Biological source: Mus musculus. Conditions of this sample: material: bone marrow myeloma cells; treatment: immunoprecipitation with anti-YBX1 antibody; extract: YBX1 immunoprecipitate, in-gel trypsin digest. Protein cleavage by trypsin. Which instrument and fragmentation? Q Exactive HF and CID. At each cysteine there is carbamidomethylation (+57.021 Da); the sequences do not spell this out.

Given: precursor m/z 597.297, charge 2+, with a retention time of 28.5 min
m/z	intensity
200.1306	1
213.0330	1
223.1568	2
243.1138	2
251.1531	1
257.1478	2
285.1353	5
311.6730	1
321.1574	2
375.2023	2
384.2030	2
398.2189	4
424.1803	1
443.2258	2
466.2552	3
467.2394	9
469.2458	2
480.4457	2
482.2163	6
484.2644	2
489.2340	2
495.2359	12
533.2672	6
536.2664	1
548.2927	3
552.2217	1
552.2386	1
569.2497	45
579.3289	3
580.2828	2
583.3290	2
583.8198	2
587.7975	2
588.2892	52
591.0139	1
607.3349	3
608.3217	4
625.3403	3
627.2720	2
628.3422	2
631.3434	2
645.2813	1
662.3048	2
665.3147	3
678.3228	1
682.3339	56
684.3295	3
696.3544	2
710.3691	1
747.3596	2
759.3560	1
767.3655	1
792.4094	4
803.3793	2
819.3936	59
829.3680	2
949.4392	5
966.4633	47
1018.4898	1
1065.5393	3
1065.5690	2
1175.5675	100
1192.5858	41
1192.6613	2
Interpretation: QVFHISCFR
Estimated confidence: very strong, 99%
Alternative assignments: n/a
Modifications: only the fixed ones | Backbone bonds with an ion: 6 of 8 | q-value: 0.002 | Cleavage: one end was not made by the enzyme
Annotation: 285.1353: int FH, 375.2023: b(3), 384.2030: int VFH, 398.2189: int FHI, 482.2163: y(3), 495.2359: b(4)-NH3, 533.2672: y(8)++, 552.2217: y(4)-NH3, 569.2497: y(4), 588.2892: p-H2O++, 607.3349: b(5)-H2O, 608.3217: b(5)-NH3, 625.3403: b(5), 665.3147: y(5)-NH3, 682.3339: y(5), 819.3936: y(6), 949.4392: y(7)-NH3, 966.4633: y(7), 1065.5393: y(8)